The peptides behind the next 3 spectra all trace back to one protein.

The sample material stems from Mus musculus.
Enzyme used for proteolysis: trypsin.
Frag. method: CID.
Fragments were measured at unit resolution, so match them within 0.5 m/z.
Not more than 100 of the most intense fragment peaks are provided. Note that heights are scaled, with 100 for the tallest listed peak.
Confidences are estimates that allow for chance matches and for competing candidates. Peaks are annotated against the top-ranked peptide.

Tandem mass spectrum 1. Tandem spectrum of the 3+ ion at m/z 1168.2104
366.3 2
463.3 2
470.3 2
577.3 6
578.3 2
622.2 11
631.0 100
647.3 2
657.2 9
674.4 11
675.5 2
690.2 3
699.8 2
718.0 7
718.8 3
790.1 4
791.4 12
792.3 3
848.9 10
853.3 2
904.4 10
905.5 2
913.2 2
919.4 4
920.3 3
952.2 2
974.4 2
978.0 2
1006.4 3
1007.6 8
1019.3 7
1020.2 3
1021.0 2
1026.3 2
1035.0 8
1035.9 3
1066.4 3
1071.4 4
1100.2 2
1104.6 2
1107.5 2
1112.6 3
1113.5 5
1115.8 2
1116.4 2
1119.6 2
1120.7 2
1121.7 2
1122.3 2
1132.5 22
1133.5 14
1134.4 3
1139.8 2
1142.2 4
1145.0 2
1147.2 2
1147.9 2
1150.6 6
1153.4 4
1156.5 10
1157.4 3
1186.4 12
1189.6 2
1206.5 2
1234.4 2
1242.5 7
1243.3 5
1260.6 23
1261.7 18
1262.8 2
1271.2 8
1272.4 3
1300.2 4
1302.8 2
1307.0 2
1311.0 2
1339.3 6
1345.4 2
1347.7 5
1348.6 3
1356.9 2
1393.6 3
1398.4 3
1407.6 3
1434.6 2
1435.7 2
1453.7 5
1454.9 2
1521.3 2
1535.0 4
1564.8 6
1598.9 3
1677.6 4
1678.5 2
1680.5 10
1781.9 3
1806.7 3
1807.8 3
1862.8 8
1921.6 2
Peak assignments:
463.3	y2 +SK(+229.16)
577.3	y3 +N
791.4	y5 +TL
919.4	y6 +Q
1260.6	y9 +PPF
631.0	y9^2+
1347.7	y10 +S
674.4	y10^2+
848.9	y13^2+ +DFS
978.0	y15^2+ +EE
1186.4	y19^2+
1300.2	y21^2+ +DI
647.3	b4
1019.3	b7 +AWD
1132.5	b8 +I
1189.6	b9 +G
1677.6	b13
1806.7	b14 +E
1035.0	b16^2+ +DF
1564.8	y12-NH3
904.4	b6 or y14-H2O^2+
578.3	y3 isotope
792.3	y5 isotope
920.3	y6 isotope
1020.2	b7 isotope
1133.5	b8 isotope
1261.7	y9 isotope
1348.6	y10 isotope
1678.5	b13 isotope
Peptide: (+229.16)-NTSDAWDIGDDEEEDFSSPPFQTLNSK(+229.16) 99%

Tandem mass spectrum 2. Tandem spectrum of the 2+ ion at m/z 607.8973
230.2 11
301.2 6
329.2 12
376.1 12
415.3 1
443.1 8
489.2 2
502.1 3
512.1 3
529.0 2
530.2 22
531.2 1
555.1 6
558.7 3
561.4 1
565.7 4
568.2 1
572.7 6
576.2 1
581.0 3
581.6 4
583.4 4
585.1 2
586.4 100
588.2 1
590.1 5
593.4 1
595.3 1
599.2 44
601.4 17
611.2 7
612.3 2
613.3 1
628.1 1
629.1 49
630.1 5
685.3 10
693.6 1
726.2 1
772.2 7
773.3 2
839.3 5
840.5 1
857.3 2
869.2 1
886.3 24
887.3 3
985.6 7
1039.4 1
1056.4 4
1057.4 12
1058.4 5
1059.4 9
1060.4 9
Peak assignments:
376.1	y1 +K(+229.16)
586.4	y3 +PL
685.3	y4 +V
772.2	y5 +S
886.3	y6 +N
329.2	b1 +(+229.16)-V
443.1	b2 +N
530.2	b3 +S
629.1	b4 +V
839.3	b6 +PL
512.1	b3-H2O
611.2	b4-H2O
301.2	a1
502.1	a3
601.4	a4
599.2	precursor-H2O^2+
531.2	b3 isotope
630.1	b4 isotope
773.3	y5 isotope
840.5	b6 isotope
887.3	y6 isotope
Peptide: (+229.16)-VNSVPLK(+229.16) 99%

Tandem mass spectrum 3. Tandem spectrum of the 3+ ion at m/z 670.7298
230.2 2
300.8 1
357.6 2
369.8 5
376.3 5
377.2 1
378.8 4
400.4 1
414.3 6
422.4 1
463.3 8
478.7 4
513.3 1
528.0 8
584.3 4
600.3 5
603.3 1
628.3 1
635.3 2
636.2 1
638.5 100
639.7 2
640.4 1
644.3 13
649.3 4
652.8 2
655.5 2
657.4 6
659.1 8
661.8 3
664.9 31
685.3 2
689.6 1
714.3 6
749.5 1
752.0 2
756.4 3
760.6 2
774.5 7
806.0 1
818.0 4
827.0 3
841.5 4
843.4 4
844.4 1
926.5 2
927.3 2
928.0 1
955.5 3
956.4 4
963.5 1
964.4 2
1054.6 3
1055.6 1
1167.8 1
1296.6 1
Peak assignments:
376.3	y1 +K(+229.16)
463.3	y2 +S
600.3	y3 +H
714.3	y4 +N
843.4	y5 +E
956.4	y6 +L
841.5	y14^2+
756.4	b6
414.3	b7^2+ +A
955.5	b8 +Q
1054.6	b9 +V
649.3	b11^2+ +LE
774.5	b13^2+ +NH
818.0	b14^2+ +S
657.4	a5
664.9	precursor-H2O^3+
377.2	y1 isotope
844.4	y5 isotope
Peptide: (+229.16)-VALATAAQVLENHSK(+229.16) 99%

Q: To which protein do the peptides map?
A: TBC1 domain family, member 22B (Tbc1d22b, Q80VE5).

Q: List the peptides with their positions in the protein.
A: VNSVPLK (46-52), NTSDAWDIGDDEEEDFSSPPFQTLNSK (65-91), VALATAAQVLENHSK (92-106).

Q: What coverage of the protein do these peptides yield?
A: Coverage by residue: 49 of 505 (10%).